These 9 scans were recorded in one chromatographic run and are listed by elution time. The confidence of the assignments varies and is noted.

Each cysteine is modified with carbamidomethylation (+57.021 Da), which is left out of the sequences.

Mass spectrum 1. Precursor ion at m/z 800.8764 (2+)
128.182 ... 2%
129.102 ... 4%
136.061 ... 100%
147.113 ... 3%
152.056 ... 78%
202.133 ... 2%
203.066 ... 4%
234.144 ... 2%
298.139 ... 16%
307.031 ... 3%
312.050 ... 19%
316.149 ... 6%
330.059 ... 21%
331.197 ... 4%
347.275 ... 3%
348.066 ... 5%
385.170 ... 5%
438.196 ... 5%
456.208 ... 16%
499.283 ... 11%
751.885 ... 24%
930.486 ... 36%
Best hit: DSISAVSSEKVS[Phospho]PSK - 90%; else DSISAVSS[Phospho]EKVSPSK - 5%
Peak identities for the first candidate: {"129.102": "y1-H2O", "147.113": "y1", "203.066": "b2", "234.144": "y2", "298.139": "b3-H2O", "316.149": "b3", "331.197": "y3", "385.170": "b4-H2O", "456.208": "b5-H2O", "499.283": "y5-H3PO4", "751.885": "prec-H3PO4++", "930.486": "y9-H3PO4"}

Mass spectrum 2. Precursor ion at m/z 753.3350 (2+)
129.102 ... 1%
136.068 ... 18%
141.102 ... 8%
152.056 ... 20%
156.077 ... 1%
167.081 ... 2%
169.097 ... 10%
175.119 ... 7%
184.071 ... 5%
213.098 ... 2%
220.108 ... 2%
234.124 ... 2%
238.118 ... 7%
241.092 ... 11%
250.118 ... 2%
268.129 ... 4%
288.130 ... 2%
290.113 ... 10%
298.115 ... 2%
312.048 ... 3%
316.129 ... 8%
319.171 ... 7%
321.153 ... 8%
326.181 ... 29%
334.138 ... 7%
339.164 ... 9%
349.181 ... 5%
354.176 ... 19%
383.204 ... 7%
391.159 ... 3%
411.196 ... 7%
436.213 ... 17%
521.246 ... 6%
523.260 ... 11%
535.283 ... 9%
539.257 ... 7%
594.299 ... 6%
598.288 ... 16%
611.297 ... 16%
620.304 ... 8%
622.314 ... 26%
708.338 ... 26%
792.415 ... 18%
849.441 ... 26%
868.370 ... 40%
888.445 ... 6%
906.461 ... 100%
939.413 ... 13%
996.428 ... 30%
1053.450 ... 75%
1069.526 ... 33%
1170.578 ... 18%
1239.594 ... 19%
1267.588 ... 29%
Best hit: APS[Phospho]TYGGGLSVSSSR - 95%
Peak identities: {"141.102": "a2", "169.097": "b2", "175.119": "y1", "238.118": "b3-H3PO4", "339.164": "b4-H3PO4", "349.181": "y3", "436.213": "y4", "535.283": "y5", "620.304": "y13-H3PO4++", "622.314": "y6", "792.415": "y8", "849.441": "y9", "888.445": "y10-H2O", "906.461": "y10", "1069.526": "y11", "1170.578": "y12", "1239.594": "y13-H3PO4"}

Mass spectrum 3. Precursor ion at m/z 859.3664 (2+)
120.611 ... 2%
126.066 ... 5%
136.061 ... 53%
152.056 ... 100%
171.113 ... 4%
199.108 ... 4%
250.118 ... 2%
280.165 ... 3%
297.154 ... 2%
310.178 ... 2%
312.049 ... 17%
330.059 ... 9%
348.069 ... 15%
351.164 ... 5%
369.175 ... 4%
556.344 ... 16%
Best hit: TPST[Phospho]PVACS[Phospho]TPAQLK - 25%; else TPS[Phospho]TPVACS[Phospho]TPAQLK - 10%; else TPST[Phospho]PVACST[Phospho]PAQLK - 10%; else none of these - 55%
Peak identities for the first candidate: {"171.113": "a2", "199.108": "b2", "369.175": "b4-H3PO4", "556.344": "y5"}

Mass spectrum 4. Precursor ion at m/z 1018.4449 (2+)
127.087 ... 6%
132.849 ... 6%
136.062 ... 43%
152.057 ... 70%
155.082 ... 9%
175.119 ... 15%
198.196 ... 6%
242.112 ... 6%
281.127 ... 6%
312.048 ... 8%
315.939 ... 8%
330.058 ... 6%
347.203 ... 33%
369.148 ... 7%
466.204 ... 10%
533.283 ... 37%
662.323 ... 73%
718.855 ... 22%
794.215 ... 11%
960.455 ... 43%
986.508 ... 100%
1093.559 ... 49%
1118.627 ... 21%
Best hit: GPSAGGGPGSGTS[Phospho]PQVEWTAR - 70%; else GPSAGGGPGS[Phospho]GTSPQVEWTAR - 10%; else GPSAGGGPGSGT[Phospho]SPQVEWTAR - 10%
Peak identities for the first candidate: {"127.087": "a2", "155.082": "b2", "175.119": "y1", "242.112": "b3", "347.203": "y3", "466.204": "b7-H2O", "533.283": "y4", "662.323": "y5", "986.508": "y8"}

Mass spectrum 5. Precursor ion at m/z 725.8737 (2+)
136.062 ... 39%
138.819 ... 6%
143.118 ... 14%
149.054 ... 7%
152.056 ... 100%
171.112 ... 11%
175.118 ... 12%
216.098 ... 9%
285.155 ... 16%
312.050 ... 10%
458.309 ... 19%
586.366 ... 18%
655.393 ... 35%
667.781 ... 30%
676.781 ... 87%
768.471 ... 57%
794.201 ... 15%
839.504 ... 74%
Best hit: AVNTQALS[Phospho]GAGILR - 99%
Peak identities: {"143.118": "a2", "171.112": "b2", "175.118": "y1", "216.098": "internal NT", "285.155": "b3", "458.309": "y4", "586.366": "y6", "655.393": "y7-H3PO4", "768.471": "y8-H3PO4", "839.504": "y9-H3PO4"}

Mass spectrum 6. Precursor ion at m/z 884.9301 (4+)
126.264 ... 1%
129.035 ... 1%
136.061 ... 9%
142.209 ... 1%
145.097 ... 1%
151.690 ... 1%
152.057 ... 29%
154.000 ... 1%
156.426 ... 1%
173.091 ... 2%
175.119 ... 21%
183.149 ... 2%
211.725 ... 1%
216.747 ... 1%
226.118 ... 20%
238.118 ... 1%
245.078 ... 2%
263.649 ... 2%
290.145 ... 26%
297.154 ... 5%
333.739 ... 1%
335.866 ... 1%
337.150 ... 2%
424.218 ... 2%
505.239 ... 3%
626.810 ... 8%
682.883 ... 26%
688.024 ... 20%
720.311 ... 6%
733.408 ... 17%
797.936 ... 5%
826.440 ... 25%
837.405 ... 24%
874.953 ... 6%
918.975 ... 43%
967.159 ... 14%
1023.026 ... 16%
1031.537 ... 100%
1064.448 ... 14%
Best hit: TAST[Phospho]PTPPQTGGGLEPQANGETPQVAVIVRPDDR - 40%; else TASTPT[Phospho]PPQTGGGLEPQANGETPQVAVIVRPDDR - 30%; else TAS[Phospho]TPTPPQTGGGLEPQANGETPQVAVIVRPDDR - 15%; else none of these - 15%
Peak identities for the first candidate: {"145.097": "a2", "173.091": "b2", "175.119": "y1", "226.118": "internal PQ", "290.145": "y2", "297.154": "internal PQA", "424.218": "internal TPPQ", "682.883": "y12++", "688.024": "y19+++", "733.408": "y13++", "797.936": "y14++", "826.440": "y15++", "874.953": "y16-NH3++", "918.975": "y17++", "1023.026": "y19-NH3++", "1031.537": "y19++"}

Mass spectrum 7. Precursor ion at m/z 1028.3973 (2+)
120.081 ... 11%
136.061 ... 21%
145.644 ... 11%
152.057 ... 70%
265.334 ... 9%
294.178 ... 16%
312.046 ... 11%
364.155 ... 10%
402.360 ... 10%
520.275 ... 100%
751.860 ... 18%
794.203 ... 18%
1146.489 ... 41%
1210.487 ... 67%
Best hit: S[Phospho]QSTTFNPDDM[Oxidation]SEPEFK - 30%; else SQSTT[Phospho]FNPDDM[Oxidation]SEPEFK - 10%; else SQS[Phospho]TTFNPDDM[Oxidation]SEPEFK - 10%; else SQST[Phospho]TFNPDDM[Oxidation]SEPEFK - 10%; else none of these - 40%
Peak identities for the first candidate: {"120.081": "immonium F", "294.178": "y2", "520.275": "y4", "1146.489": "y10-CH4SO", "1210.487": "y10"}

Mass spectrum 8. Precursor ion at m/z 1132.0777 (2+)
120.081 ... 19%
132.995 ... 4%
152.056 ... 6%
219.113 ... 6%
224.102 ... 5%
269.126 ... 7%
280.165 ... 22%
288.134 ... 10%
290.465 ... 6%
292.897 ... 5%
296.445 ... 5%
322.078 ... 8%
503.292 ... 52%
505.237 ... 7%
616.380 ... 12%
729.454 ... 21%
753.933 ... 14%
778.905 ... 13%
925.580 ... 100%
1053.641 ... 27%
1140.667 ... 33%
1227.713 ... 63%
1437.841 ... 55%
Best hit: FAQSAPGS[Phospho]PLSSQPVLITVQR - 98%
Peak identities: {"120.081": "immonium F", "219.113": "b2", "322.078": "internal PGS[Phospho]", "503.292": "y4", "505.237": "b5", "616.380": "y5", "729.454": "y6", "753.933": "y14-H3PO4++", "925.580": "y8", "1053.641": "y9", "1140.667": "y10", "1227.713": "y11", "1437.841": "y13"}

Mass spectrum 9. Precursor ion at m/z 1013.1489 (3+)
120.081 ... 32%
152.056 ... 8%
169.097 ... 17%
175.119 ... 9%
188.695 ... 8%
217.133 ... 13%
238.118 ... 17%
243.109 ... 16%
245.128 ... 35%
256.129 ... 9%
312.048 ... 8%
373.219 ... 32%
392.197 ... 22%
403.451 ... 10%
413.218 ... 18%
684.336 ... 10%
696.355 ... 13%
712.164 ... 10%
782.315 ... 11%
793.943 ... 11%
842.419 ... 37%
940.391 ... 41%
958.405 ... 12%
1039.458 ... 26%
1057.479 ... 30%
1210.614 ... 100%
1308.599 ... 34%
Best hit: NQGETPTTEVPAPFFLPASLSANNT[Phospho]PTR - 90%
Peak identities: {"120.081": "immonium F", "169.097": "internal PA", "175.119": "y1", "217.133": "internal PF-CO", "238.118": "internal PAS-H2O", "243.109": "b2", "245.128": "internal PF", "256.129": "internal PAS", "373.219": "y3", "392.197": "internal PFF", "413.218": "internal PAPF", "684.336": "y6-H3PO4", "782.315": "y6", "842.419": "y8-H3PO4", "940.391": "y8", "958.405": "b9", "1039.458": "b10-H2O", "1057.479": "b10", "1210.614": "y12-H3PO4", "1308.599": "y12"}

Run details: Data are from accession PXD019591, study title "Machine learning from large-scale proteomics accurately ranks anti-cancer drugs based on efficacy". Sample source (organism): Homo sapiens. Conditions of this sample: material: cancer cell line. The digestion used trypsin. The peptides were measured on Q Exactive Plus.